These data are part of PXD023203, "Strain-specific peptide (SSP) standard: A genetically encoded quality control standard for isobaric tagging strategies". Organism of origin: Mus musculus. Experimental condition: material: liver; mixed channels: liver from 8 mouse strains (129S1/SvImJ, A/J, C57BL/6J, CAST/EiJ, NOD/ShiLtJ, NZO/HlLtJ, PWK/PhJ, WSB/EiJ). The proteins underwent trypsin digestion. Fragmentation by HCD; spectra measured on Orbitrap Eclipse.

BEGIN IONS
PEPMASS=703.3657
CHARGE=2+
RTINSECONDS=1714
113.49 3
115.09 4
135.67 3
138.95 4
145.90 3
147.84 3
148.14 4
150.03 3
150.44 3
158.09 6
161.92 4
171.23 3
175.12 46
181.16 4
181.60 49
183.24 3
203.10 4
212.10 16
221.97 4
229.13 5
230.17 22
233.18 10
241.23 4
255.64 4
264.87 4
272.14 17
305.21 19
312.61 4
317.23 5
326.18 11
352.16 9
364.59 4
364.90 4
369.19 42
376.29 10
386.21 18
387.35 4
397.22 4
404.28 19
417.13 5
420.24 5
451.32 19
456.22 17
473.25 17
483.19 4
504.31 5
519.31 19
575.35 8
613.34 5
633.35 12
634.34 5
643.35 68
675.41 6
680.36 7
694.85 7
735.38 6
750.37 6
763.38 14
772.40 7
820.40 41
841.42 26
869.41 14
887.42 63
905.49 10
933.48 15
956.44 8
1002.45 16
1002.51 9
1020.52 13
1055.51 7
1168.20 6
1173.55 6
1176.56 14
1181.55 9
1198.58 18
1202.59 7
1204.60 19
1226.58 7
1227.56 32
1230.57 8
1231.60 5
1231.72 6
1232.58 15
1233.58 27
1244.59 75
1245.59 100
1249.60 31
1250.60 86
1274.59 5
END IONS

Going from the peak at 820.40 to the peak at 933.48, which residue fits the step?
Observed difference: 113.08. Matching residue: leucine or isoleucine (L/I). Residue mass: 113.08.

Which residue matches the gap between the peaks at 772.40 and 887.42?
That is a gap of 115.02, so it matches serine (S) with formylation (residue mass 115.03).

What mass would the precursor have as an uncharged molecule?
1404.717 Da; that is (m/z − 1.00728) times 2.

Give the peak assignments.
175.12,y1
386.21,y3
473.25,y4
643.35,y6
772.40,y7
887.42,y8
1002.45,y9
404.28,b1
519.31,b2
634.34,b3
763.38,b4
820.40,b5
933.48,b6
1020.52,b7
158.09,y1-NH3
272.14,y2-NH3
369.19,y3-NH3
456.22,y4-NH3
869.41,y8-H2O
1002.51,b7-H2O
376.29,a1
735.38,a4
905.49,a6
694.85,p-NH3^2+
417.13,int DS(fo)EG
305.21,tag ion

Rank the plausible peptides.
  (tmtpro)-VDS(fo)EGISPNR, highly likely

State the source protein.
Peroxisomal multifunctional enzyme type 2 (Hsd17b4, P51660), residues 302 to 311.

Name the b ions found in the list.
b1, b2, b3, b4, b5, b6 and b7.

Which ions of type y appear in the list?
y1, y3, y4, y6, y7, y8 and y9.